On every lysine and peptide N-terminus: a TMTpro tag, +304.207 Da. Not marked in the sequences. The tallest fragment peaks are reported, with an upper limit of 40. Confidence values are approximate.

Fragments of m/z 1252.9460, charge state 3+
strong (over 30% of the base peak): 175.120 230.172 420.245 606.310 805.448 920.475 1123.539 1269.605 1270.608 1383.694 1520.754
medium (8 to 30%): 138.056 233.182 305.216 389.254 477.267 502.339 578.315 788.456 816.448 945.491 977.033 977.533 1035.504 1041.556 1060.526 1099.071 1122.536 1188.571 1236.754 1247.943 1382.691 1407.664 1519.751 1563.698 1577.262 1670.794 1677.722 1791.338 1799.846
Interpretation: DGEPIENEEEDDEKHIFSDDSSELTIR (prob. 99%)
Formula: C146[13C]14H248N36[15N]4O63
Calculated monoisotopic mass: 3755.7783 Da
Precursor mass error: +10.1 ppm
Matched intensity: 70%
Bonds covered: 16 of 26
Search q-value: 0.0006
Protein's organism: Mus musculus
Order not shown by the fragments: P4-I5, N7-E8, E9-K14, S21-E23, T25-I26
Identified fragments: {"b3": 606.310, "y7": 805.448, "y11 iso1": 1270.608, "y1": 175.120, "b1": 420.245, "y8": 920.475, "y11": 1269.605, "y12 iso1": 1383.694, "y10 iso1": 1123.539, "y4": 502.339, "a3": 578.315, "y10": 1122.536, "y12": 1382.691, "b5": 816.448, "b8": 1188.571, "b6": 945.491, "whole tag": 305.216, "y13": 1519.751, "b2": 477.267, "y3": 389.254, "y9": 1035.504, "a5": 788.456}

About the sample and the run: Sample origin: Mus musculus. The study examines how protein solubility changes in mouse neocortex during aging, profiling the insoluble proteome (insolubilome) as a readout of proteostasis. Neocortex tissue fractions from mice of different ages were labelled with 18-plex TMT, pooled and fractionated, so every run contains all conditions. Sample details: run type: fraction series; material: neocortex; fraction: basic pH fraction 20. Proteolytic enzyme: trypsin. How were the spectra acquired? On Orbitrap Exploris 480, using HCD.